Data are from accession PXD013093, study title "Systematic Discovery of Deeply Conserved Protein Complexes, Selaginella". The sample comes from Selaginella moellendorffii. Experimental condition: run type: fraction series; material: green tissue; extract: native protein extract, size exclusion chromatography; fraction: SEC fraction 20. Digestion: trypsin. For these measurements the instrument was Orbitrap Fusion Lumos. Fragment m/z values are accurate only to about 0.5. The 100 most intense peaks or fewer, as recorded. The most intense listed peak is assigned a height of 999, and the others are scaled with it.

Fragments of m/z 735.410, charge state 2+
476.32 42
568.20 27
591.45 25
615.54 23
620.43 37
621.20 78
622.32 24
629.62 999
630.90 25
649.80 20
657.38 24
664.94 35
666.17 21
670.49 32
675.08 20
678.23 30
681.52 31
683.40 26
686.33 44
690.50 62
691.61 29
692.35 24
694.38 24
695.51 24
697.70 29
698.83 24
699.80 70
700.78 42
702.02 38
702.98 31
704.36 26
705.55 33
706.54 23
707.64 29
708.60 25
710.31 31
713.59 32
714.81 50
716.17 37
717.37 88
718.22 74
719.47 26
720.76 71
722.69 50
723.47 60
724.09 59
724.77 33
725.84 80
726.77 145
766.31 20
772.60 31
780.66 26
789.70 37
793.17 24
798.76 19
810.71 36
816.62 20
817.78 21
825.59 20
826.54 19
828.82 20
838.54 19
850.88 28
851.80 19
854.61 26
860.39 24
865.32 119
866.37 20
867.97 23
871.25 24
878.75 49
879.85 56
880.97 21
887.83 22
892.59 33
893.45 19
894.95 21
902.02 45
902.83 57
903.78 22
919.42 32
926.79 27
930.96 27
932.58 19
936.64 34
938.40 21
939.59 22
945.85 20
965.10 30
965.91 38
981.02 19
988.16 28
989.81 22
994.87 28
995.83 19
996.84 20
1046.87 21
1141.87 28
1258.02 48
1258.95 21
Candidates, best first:
* VLPNGSLVVDFPGR (confident, 99%)
Mods: none; Theoretical neutral mass: 1468.8038 Da; Share of listed intensity explained: 35%; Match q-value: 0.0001; From protein: Protein kinase domain-containing protein (SELMODRAFT_174753, D8RVV4); Location: 508-521; Precursor neutral mass: 1468.805 Da
Peak assignments: 591.45 y5, 629.62 y12 2+, 681.52 b7, 690.50 y6, 691.61 y6 isotope, 726.77 p-H2O 2+, 780.66 b8, 789.70 y7, 879.85 b9, 880.97 b9 isotope, 989.81 y9, 994.87 b10, 995.83 b10 isotope, 1141.87 b11